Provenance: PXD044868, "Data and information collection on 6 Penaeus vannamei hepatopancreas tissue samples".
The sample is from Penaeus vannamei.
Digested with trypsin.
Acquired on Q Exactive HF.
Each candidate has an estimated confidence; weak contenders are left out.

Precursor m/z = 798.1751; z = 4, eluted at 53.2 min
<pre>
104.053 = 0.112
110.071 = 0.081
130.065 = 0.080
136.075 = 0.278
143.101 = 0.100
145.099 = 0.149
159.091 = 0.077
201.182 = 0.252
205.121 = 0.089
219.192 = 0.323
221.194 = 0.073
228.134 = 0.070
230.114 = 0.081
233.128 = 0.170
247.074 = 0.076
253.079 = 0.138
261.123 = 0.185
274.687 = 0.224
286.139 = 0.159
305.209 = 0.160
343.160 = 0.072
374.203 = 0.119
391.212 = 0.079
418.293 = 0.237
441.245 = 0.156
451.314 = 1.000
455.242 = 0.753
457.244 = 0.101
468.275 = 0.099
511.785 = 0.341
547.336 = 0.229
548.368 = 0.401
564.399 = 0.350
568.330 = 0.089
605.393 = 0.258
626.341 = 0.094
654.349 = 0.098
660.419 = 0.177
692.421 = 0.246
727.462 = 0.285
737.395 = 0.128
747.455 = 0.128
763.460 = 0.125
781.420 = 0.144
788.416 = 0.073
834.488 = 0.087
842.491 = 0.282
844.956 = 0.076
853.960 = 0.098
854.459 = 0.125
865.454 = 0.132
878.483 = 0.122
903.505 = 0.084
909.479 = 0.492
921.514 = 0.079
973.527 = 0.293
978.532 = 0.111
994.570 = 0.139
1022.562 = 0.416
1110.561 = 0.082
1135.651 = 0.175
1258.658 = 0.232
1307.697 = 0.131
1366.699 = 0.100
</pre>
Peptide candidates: {"(+304.21)-IELSSSTQTDINLPYLTMDASGPK(+304.21)": "99%"}
Mods: an iTRAQ 8-plex tag on the N-terminus and an iTRAQ 8-plex tag on K24 | Monoisotopic mass: 3188.6736 Da | Error: -0.7 ppm | Matched intensity: 41% | Cleavages seen: 15 of 23 | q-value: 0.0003 | Observed mass: 3188.671 Da | Order not fixed by the main ion series: Q8-D10, I11-L16, T17-M18
Identified fragments:
imm. M: 104.053
imm. Y: 136.075
y(2)^2: 274.687
intact tag: 305.209
internal DIN: 343.160
internal LPY: 374.203
b(1): 418.293
y(1): 451.314
b(2): 547.336
y(2): 548.368
y(3): 605.393
b(3): 660.419
y(4): 692.421
b(4): 747.455
y(5): 763.460
b(5): 834.488
y(6): 878.483
b(6)-H2O: 903.505
b(6): 921.514
a(7): 994.570
b(7): 1022.562
y(8): 1110.561
b(10): 1366.699